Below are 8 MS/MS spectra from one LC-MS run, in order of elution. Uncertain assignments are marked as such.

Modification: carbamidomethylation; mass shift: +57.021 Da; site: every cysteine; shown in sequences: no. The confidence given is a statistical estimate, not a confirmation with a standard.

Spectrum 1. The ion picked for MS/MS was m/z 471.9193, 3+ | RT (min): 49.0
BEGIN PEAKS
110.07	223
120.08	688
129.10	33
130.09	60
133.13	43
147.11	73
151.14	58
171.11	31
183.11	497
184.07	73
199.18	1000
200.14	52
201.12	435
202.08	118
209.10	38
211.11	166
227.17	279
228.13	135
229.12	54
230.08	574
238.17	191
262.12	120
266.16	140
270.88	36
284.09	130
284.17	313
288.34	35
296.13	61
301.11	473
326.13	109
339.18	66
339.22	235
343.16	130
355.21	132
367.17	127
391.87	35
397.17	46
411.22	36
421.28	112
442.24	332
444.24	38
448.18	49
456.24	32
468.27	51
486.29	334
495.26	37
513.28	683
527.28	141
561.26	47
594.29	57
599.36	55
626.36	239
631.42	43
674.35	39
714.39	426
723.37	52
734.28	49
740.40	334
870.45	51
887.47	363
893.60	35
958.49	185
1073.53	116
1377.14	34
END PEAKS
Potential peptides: {"IINDAFNLASAHK": "99%"}
Theoretical neutral mass: 1412.7412 Da; Order taken from the database: none
Peaks accounted for:
BEGIN PEAKS
110.07	223 "imm. H"
120.08	688 "imm. F"
129.10	33 "y1-H2O"
130.09	60 "y1-NH3"
133.13	43 "unknown"
147.11	73 "y1"
151.14	58 "unknown"
171.11	31 "unknown"
183.11	497 "unknown"
184.07	73 "unknown"
199.18	1000 "a2"
200.14	52 "internal IN-CO"
201.12	435 "unknown"
202.08	118 "internal ND-CO"
209.10	38 "internal AH"
211.11	166 "unknown"
227.17	279 "b2"
228.13	135 "internal IN"
229.12	54 "unknown"
230.08	574 "internal ND"
238.17	191 "unknown"
262.12	120 "internal FN"
266.16	140 "y2-H2O"
270.88	36 "unknown"
284.09	130 "unknown"
284.17	313 "y2"
288.34	35 "unknown"
296.13	61 "internal SAH"
301.11	473 "internal NDA"
326.13	109 "unknown"
339.18	66 "unknown"
339.22	235 "unknown"
343.16	130 "internal IND"
355.21	132 "y3"
367.17	127 "internal ASAH"
391.87	35 "unknown"
397.17	46 "unknown"
411.22	36 "unknown"
421.28	112 "unknown"
442.24	332 "y4"
444.24	38 "y8++"
448.18	49 "internal NDAF"
456.24	32 "b4"
468.27	51 "unknown"
486.29	334 "unknown"
495.26	37 "y5-H2O"
513.28	683 "y5"
527.28	141 "b5"
561.26	47 "unknown"
594.29	57 "y11++"
599.36	55 "unknown"
626.36	239 "y6"
631.42	43 "unknown"
674.35	39 "b6"
714.39	426 "unknown"
723.37	52 "y7-NH3"
734.28	49 "unknown"
740.40	334 "y7"
870.45	51 "y8-NH3"
887.47	363 "y8"
893.60	35 "unknown"
958.49	185 "y9"
1073.53	116 "y10"
1377.14	34 "unknown"
END PEAKS

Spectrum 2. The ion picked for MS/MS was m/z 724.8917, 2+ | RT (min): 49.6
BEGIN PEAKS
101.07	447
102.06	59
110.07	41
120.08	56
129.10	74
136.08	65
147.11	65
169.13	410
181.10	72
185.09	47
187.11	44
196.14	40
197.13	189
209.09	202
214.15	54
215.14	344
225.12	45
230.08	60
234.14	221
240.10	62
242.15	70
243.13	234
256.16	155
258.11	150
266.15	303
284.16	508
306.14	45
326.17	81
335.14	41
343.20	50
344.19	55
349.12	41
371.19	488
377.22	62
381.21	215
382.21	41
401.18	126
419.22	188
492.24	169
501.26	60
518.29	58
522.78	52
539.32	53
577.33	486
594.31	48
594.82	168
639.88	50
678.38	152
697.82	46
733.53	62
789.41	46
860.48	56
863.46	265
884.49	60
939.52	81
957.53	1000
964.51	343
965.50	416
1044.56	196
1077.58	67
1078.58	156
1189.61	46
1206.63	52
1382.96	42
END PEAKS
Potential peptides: {"LEQLTGQTPVFSK with an M+1 precursor": "80%", "LEQLTGQ[Deamidated]TPVFSK": "10%"}
Peaks accounted for (first sequence):
BEGIN PEAKS
101.07	447 "imm. Q"
102.06	59 "imm. E"
110.07	41 "unknown"
120.08	56 "imm. F"
129.10	74 "y1-H2O"
136.08	65 "unknown"
147.11	65 "y1"
169.13	410 "unknown"
181.10	72 "unknown"
185.09	47 "unknown"
187.11	44 "unknown"
196.14	40 "unknown"
197.13	189 "unknown"
209.09	202 "unknown"
214.15	54 "unknown"
215.14	344 "a2"
225.12	45 "b2-H2O"
230.08	60 "unknown"
234.14	221 "y2"
240.10	62 "unknown"
242.15	70 "unknown"
243.13	234 "b2"
256.16	155 "unknown"
258.11	150 "unknown"
266.15	303 "unknown"
284.16	508 "unknown"
306.14	45 "unknown"
326.17	81 "unknown"
335.14	41 "unknown"
343.20	50 "a3"
344.19	55 "internal PVF"
349.12	41 "unknown"
371.19	488 "b3"
377.22	62 "unknown"
381.21	215 "y3"
382.21	41 "unknown"
401.18	126 "unknown"
419.22	188 "unknown"
492.24	169 "unknown"
501.26	60 "unknown"
518.29	58 "unknown"
522.78	52 "unknown"
539.32	53 "unknown"
577.33	486 "y5"
594.31	48 "unknown"
594.82	168 "y11-NH3++"
639.88	50 "unknown"
678.38	152 "y6"
697.82	46 "unknown"
733.53	62 "unknown"
789.41	46 "y7-NH3"
860.48	56 "unknown"
863.46	265 "y8"
884.49	60 "unknown"
939.52	81 "unknown"
957.53	1000 "unknown"
964.51	343 "y9"
965.50	416 "y9 iso1"
1044.56	196 "unknown"
1077.58	67 "y10"
1078.58	156 "y10 iso1"
1189.61	46 "unknown"
1206.63	52 "unknown"
1382.96	42 "unknown"
END PEAKS

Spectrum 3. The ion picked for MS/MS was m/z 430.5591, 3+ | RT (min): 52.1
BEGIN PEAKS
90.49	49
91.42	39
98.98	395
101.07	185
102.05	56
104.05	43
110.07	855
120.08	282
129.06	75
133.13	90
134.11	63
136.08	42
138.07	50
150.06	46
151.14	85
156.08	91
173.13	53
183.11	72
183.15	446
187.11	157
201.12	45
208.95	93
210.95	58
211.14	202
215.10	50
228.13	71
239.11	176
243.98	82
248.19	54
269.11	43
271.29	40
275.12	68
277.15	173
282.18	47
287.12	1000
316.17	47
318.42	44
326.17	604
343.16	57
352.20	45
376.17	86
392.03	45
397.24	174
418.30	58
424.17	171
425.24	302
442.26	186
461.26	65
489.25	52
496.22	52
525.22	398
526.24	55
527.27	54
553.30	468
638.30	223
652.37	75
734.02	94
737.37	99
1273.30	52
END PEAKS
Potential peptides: {"PIDVQVITHHM": "99%"}
Theoretical neutral mass: 1288.6598 Da; Order taken from the database: P1-I2
Peaks accounted for:
BEGIN PEAKS
90.49	49 "unknown"
91.42	39 "unknown"
98.98	395 "unknown"
101.07	185 "imm. Q"
102.05	56 "unknown"
104.05	43 "imm. M"
110.07	855 "imm. H"
120.08	282 "unknown"
129.06	75 "unknown"
133.13	90 "unknown"
134.11	63 "unknown"
136.08	42 "unknown"
138.07	50 "unknown"
150.06	46 "y1"
151.14	85 "unknown"
156.08	91 "unknown"
173.13	53 "unknown"
183.11	72 "unknown"
183.15	446 "a2"
187.11	157 "internal DV-CO"
201.12	45 "unknown"
208.95	93 "unknown"
210.95	58 "unknown"
211.14	202 "b2"
215.10	50 "internal DV"
228.13	71 "internal VQ"
239.11	176 "internal TH"
243.98	82 "unknown"
248.19	54 "unknown"
269.11	43 "y2-H2O"
271.29	40 "unknown"
275.12	68 "internal HH"
277.15	173 "unknown"
282.18	47 "unknown"
287.12	1000 "y2"
316.17	47 "unknown"
318.42	44 "unknown"
326.17	604 "b3"
343.16	57 "internal DVQ"
352.20	45 "internal ITH"
376.17	86 "internal THH"
392.03	45 "unknown"
397.24	174 "a4"
418.30	58 "unknown"
424.17	171 "y3"
425.24	302 "b4"
442.26	186 "internal QVIT"
461.26	65 "unknown"
489.25	52 "internal ITHH"
496.22	52 "unknown"
525.22	398 "y4"
526.24	55 "unknown"
527.27	54 "unknown"
553.30	468 "b5"
638.30	223 "y5"
652.37	75 "b6"
734.02	94 "unknown"
737.37	99 "y6"
1273.30	52 "unknown"
END PEAKS

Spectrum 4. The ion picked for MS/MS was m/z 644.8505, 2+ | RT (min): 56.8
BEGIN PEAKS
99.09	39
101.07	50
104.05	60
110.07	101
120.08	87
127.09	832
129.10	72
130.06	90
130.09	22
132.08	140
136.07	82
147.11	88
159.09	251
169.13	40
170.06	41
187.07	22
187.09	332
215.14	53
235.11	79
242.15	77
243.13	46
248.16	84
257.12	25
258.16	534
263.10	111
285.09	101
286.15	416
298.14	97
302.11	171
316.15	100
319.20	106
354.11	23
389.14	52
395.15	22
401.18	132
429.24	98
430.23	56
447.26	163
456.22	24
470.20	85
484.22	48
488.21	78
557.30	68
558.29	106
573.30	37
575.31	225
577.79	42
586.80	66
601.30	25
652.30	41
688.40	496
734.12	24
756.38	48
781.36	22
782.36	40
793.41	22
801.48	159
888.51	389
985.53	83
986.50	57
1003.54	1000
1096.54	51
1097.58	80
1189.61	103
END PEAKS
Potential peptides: {"VWDSIIQQATK": "99%"}
Theoretical neutral mass: 1287.6823 Da; Order taken from the database: none
Peaks accounted for:
BEGIN PEAKS
99.09	39 "unknown"
101.07	50 "imm. Q"
104.05	60 "unknown"
110.07	101 "unknown"
120.08	87 "unknown"
127.09	832 "unknown"
129.10	72 "y1-H2O"
130.06	90 "unknown"
130.09	22 "y1-NH3"
132.08	140 "unknown"
136.07	82 "unknown"
147.11	88 "y1"
159.09	251 "imm. W"
169.13	40 "unknown"
170.06	41 "unknown"
187.07	22 "unknown"
187.09	332 "unknown"
215.14	53 "unknown"
235.11	79 "unknown"
242.15	77 "internal IQ"
243.13	46 "unknown"
248.16	84 "y2"
257.12	25 "internal QQ"
258.16	534 "a2"
263.10	111 "unknown"
285.09	101 "unknown"
286.15	416 "b2"
298.14	97 "internal DSI-H2O"
302.11	171 "internal WD"
316.15	100 "internal DSI"
319.20	106 "y3"
354.11	23 "unknown"
389.14	52 "internal WDS"
395.15	22 "unknown"
401.18	132 "b3"
429.24	98 "y4-H2O"
430.23	56 "y4-NH3"
447.26	163 "y4"
456.22	24 "unknown"
470.20	85 "b4-H2O"
484.22	48 "unknown"
488.21	78 "b4"
557.30	68 "y5-H2O"
558.29	106 "y5-NH3"
573.30	37 "a5"
575.31	225 "y5"
577.79	42 "unknown"
586.80	66 "y10-NH3++"
601.30	25 "b5"
652.30	41 "unknown"
688.40	496 "y6"
734.12	24 "unknown"
756.38	48 "unknown"
781.36	22 "unknown"
782.36	40 "unknown"
793.41	22 "unknown"
801.48	159 "y7"
888.51	389 "y8"
985.53	83 "y9-H2O"
986.50	57 "y9-NH3"
1003.54	1000 "y9"
1096.54	51 "unknown"
1097.58	80 "unknown"
1189.61	103 "y10"
END PEAKS

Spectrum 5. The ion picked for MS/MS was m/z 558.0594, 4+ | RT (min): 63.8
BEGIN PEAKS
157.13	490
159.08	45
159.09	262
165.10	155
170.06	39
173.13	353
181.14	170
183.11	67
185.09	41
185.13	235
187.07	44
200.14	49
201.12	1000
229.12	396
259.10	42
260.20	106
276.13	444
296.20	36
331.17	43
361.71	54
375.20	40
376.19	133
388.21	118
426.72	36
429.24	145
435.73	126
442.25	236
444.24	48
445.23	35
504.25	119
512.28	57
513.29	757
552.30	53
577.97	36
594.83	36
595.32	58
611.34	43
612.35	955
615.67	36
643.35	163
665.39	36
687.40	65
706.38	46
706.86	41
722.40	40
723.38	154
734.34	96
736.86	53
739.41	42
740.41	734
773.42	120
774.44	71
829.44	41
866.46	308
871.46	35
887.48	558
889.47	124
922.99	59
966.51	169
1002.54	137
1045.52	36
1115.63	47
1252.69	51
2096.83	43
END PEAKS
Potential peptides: {"ALLSLGEVGHHIDLSGQLELK": "85%", "ALLSLGEVGHHILDSGQLELK": "10%"}
Two adjacent residues could be the other way round.
Theoretical neutral mass: 2228.2165 Da; Order taken from the database: A1-L2, G6-E7, V8-H10, D13-L14, G16-E19, L20-K21
Peaks accounted for (first sequence):
BEGIN PEAKS
157.13	490 "a2"
159.08	45 "unknown"
159.09	262 "unknown"
165.10	155 "unknown"
170.06	39 "unknown"
173.13	353 "unknown"
181.14	170 "unknown"
183.11	67 "unknown"
185.09	41 "unknown"
185.13	235 "b2"
187.07	44 "unknown"
200.14	49 "unknown"
201.12	1000 "unknown"
229.12	396 "unknown"
259.10	42 "unknown"
260.20	106 "y2"
276.13	444 "unknown"
296.20	36 "unknown"
331.17	43 "unknown"
361.71	54 "unknown"
375.20	40 "unknown"
376.19	133 "unknown"
388.21	118 "unknown"
426.72	36 "unknown"
429.24	145 "unknown"
435.73	126 "unknown"
442.25	236 "unknown"
444.24	48 "unknown"
445.23	35 "unknown"
504.25	119 "unknown"
512.28	57 "unknown"
513.29	757 "unknown"
552.30	53 "unknown"
577.97	36 "y16+++"
594.83	36 "unknown"
595.32	58 "unknown"
611.34	43 "unknown"
612.35	955 "unknown"
615.67	36 "y17+++"
643.35	163 "unknown"
665.39	36 "unknown"
687.40	65 "y6"
706.38	46 "unknown"
706.86	41 "unknown"
722.40	40 "unknown"
723.38	154 "unknown"
734.34	96 "unknown"
736.86	53 "unknown"
739.41	42 "unknown"
740.41	734 "unknown"
773.42	120 "y14++"
774.44	71 "y7"
829.44	41 "y15-NH3++"
866.46	308 "y16++"
871.46	35 "unknown"
887.48	558 "unknown"
889.47	124 "unknown"
922.99	59 "y17++"
966.51	169 "y18++"
1002.54	137 "y9"
1045.52	36 "unknown"
1115.63	47 "y10"
1252.69	51 "y11"
2096.83	43 "unknown"
END PEAKS

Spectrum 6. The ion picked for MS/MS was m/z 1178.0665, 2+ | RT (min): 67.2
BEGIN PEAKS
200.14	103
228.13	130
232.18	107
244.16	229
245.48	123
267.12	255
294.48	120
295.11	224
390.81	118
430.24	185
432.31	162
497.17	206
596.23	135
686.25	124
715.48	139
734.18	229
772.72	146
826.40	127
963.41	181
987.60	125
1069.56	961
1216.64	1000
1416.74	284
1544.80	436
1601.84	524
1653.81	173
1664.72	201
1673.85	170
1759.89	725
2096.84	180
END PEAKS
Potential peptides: {"YMSDVSAGGATVFPEVGASVWPK": "90%"}
Theoretical neutral mass: 2354.1253 Da; Order taken from the database: Y1-M2, S3-D4, S6-A7, G9-A10, T11-V12, P14-V20, P22-K23
Peaks accounted for:
BEGIN PEAKS
200.14	103 "unknown"
228.13	130 "internal VGA"
232.18	107 "unknown"
244.16	229 "y2"
245.48	123 "unknown"
267.12	255 "a2"
294.48	120 "unknown"
295.11	224 "b2"
390.81	118 "unknown"
430.24	185 "y3"
432.31	162 "unknown"
497.17	206 "b4"
596.23	135 "b5"
686.25	124 "unknown"
715.48	139 "unknown"
734.18	229 "unknown"
772.72	146 "unknown"
826.40	127 "unknown"
963.41	181 "unknown"
987.60	125 "unknown"
1069.56	961 "y10"
1216.64	1000 "y11"
1416.74	284 "y13"
1544.80	436 "y15"
1601.84	524 "y16"
1653.81	173 "unknown"
1664.72	201 "unknown"
1673.85	170 "unknown"
1759.89	725 "y18"
2096.84	180 "unknown"
END PEAKS

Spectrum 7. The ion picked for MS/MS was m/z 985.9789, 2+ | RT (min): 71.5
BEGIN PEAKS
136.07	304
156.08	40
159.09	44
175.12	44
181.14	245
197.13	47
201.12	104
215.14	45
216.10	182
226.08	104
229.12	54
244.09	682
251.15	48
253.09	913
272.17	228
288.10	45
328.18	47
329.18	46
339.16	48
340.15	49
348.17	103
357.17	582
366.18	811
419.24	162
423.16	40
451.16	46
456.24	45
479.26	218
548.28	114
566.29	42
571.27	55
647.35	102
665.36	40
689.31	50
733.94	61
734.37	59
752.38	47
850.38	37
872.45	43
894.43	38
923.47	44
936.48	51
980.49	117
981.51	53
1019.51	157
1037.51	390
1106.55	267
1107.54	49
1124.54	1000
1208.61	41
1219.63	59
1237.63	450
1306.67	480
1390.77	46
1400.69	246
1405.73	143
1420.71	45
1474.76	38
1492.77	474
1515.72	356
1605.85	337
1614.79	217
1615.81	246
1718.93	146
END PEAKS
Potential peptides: {"NEIVDYISGGGFSNVFPR": "99%"}
Theoretical neutral mass: 1969.9534 Da; Order taken from the database: N1-E2, G11-V15
Peaks accounted for:
BEGIN PEAKS
136.07	304 "imm. Y"
156.08	40 "unknown"
159.09	44 "unknown"
175.12	44 "y1"
181.14	245 "unknown"
197.13	47 "unknown"
201.12	104 "internal IS"
215.14	45 "unknown"
216.10	182 "a2"
226.08	104 "b2-H2O"
229.12	54 "unknown"
244.09	682 "b2"
251.15	48 "unknown"
253.09	913 "unknown"
272.17	228 "y2"
288.10	45 "unknown"
328.18	47 "internal IVD"
329.18	46 "a3"
339.16	48 "b3-H2O"
340.15	49 "b3-NH3"
348.17	103 "unknown"
357.17	582 "b3"
366.18	811 "unknown"
419.24	162 "y3"
423.16	40 "unknown"
451.16	46 "unknown"
456.24	45 "b4"
479.26	218 "unknown"
548.28	114 "unknown"
566.29	42 "unknown"
571.27	55 "b5"
647.35	102 "unknown"
665.36	40 "unknown"
689.31	50 "unknown"
733.94	61 "unknown"
734.37	59 "unknown"
752.38	47 "unknown"
850.38	37 "unknown"
872.45	43 "unknown"
894.43	38 "unknown"
923.47	44 "y8"
936.48	51 "unknown"
980.49	117 "y9"
981.51	53 "unknown"
1019.51	157 "y10-H2O"
1037.51	390 "y10"
1106.55	267 "unknown"
1107.54	49 "unknown"
1124.54	1000 "y11"
1208.61	41 "unknown"
1219.63	59 "unknown"
1237.63	450 "y12"
1306.67	480 "unknown"
1390.77	46 "unknown"
1400.69	246 "y13"
1405.73	143 "unknown"
1420.71	45 "unknown"
1474.76	38 "unknown"
1492.77	474 "unknown"
1515.72	356 "y14"
1605.85	337 "unknown"
1614.79	217 "y15"
1615.81	246 "y15 iso1"
1718.93	146 "unknown"
END PEAKS

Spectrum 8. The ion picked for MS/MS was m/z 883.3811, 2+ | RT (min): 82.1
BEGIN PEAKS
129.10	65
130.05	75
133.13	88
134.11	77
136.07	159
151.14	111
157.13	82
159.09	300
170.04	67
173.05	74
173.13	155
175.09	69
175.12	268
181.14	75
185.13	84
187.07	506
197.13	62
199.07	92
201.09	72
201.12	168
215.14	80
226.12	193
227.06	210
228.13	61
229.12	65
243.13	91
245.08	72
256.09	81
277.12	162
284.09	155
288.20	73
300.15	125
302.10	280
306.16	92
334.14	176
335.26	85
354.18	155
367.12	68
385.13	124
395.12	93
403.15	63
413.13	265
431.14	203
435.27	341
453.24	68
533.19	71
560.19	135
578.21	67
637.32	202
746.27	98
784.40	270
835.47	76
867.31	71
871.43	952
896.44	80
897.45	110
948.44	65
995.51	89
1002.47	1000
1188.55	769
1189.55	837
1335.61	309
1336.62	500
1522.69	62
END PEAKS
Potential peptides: {"EDGEFWMSFSDFLR": "99%"}
Theoretical neutral mass: 1764.7454 Da; Order taken from the database: E1-D2, S10-D11
Peaks accounted for:
BEGIN PEAKS
129.10	65 "unknown"
130.05	75 "unknown"
133.13	88 "unknown"
134.11	77 "unknown"
136.07	159 "unknown"
151.14	111 "unknown"
157.13	82 "unknown"
159.09	300 "imm. W"
170.04	67 "unknown"
173.05	74 "internal DG"
173.13	155 "unknown"
175.09	69 "unknown"
175.12	268 "y1"
181.14	75 "unknown"
185.13	84 "unknown"
187.07	506 "internal GE"
197.13	62 "unknown"
199.07	92 "unknown"
201.09	72 "unknown"
201.12	168 "unknown"
215.14	80 "unknown"
226.12	193 "unknown"
227.06	210 "b2-H2O"
228.13	61 "unknown"
229.12	65 "unknown"
243.13	91 "unknown"
245.08	72 "b2"
256.09	81 "unknown"
277.12	162 "internal EF"
284.09	155 "b3-H2O"
288.20	73 "y2"
300.15	125 "unknown"
302.10	280 "b3"
306.16	92 "unknown"
334.14	176 "unknown"
335.26	85 "unknown"
354.18	155 "unknown"
367.12	68 "unknown"
385.13	124 "unknown"
395.12	93 "unknown"
403.15	63 "a4"
413.13	265 "b4-H2O"
431.14	203 "b4"
435.27	341 "y3"
453.24	68 "unknown"
533.19	71 "unknown"
560.19	135 "b5-H2O"
578.21	67 "b5"
637.32	202 "y5"
746.27	98 "b6-H2O"
784.40	270 "y6"
835.47	76 "unknown"
867.31	71 "unknown"
871.43	952 "y7"
896.44	80 "unknown"
897.45	110 "unknown"
948.44	65 "unknown"
995.51	89 "unknown"
1002.47	1000 "y8"
1188.55	769 "y9"
1189.55	837 "y9 iso1"
1335.61	309 "y10"
1336.62	500 "y10 iso1"
1522.69	62 "unknown"
END PEAKS

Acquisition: Sample: Homo sapiens. Sample conditions: strain: HCA2-hTert; material: primary fibroblasts; genotype: wild type; treatment: heavy SILAC labeling (13C6 Arg, 13C6 Lys); time: 4 days of labeling; medium: SILAC MEM with 15% dialyzed FBS; setting: confluent quiescent culture; fraction: 6. How were the ions fragmented? By HCD.